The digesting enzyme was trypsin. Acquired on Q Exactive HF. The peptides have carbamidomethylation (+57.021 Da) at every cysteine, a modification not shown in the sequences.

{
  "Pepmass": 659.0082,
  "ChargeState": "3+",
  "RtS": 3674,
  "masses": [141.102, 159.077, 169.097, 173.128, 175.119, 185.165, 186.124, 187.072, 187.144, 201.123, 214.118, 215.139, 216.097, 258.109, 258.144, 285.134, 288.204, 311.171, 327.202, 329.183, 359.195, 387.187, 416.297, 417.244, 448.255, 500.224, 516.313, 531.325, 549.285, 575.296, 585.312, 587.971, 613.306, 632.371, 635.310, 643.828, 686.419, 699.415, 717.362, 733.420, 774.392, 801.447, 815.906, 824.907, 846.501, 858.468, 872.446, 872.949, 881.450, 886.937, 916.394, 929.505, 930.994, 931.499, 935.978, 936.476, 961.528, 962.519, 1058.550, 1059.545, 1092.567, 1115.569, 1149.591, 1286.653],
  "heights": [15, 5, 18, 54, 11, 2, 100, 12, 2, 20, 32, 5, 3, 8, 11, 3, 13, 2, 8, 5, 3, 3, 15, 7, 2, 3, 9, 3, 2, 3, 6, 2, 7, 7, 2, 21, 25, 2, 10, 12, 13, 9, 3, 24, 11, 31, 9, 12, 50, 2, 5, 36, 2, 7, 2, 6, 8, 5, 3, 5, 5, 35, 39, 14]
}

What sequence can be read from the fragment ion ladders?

The precursor is at m/z 659.0082, its charge is 3+, and its neutral mass is 1974.003 Da.

y series, read from the C-terminus, beginning at water plus a proton (19.018):
y1 175.119: +156.101 = R
y2 288.204: +113.085 = L/I
y3 416.297: +128.093 = K
y4 531.325: +115.028 = D
y5 632.371: +101.046 = T
y6 733.420: +101.049 = T
y7 846.501: +113.081 = L/I
y8 961.528: +115.027 = D
y9 1092.567: +131.039 = M
y10 1149.591: +57.024 = G
y11 1286.653: +137.062 = H
From: last y ion; to: whole peptide (MH+); difference: 688.36 = a gap that this step does not resolve

The b series is read from the N-terminus and starts from a proton (1.007):
b2 214.118: +213.111 = a gap (could be G + R, or N + V, in either order)
b3 327.202: +113.084 = L/I

Given the precursor mass, the b ion at 327.202 and the y ion at 1286.653 break bonds that are 362.16 apart: a gap that this step does not resolve

The steps fix (213.111 Da)L(362.16 Da)HGMDLTTDKLR, where a mass stands for residues that they leave open. Each L may be isoleucine.

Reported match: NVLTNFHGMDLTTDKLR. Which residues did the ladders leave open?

213.111: NV, 213.111 by calculation
362.16: TNF, 362.159 by calculation
Peptide mass: 1973.999 Da (calculated).

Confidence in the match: near certain, 99%
Peak annotations: y1 175.12; a2 186.12; internal-LT-CO 187.14; b2 214.12; internal-LT 215.14; internal-TN 216.10; internal-FH 285.13; y2 288.20; internal-LTN-H2O 311.17; b3 327.20; internal-LTN 329.18; y3 416.30; internal-TNFH 500.22; y4 531.33; y10++ 575.30; y15+++ 587.97; y5 632.37; y11-NH3++ 635.31; y11++ 643.83; y12++ 717.36; y6 733.42; y14-H2O++ 815.91; y14++ 824.91; y7 846.50; y15-H2O++ 872.45; y15-H2O++ isotope 872.95; y15++ 881.45; y8 961.53; y9 1092.57; y10 1149.59; y11 1286.65
Apparently also in the isolation window: SLGEAGDGLVELR [z=2] - b2 201.12; b3 258.14; b4 387.19; y3 417.24; y4 516.31; y6 686.42; y7 801.45; y8 858.47; y9 929.51; y10 1058.55; y11 1115.57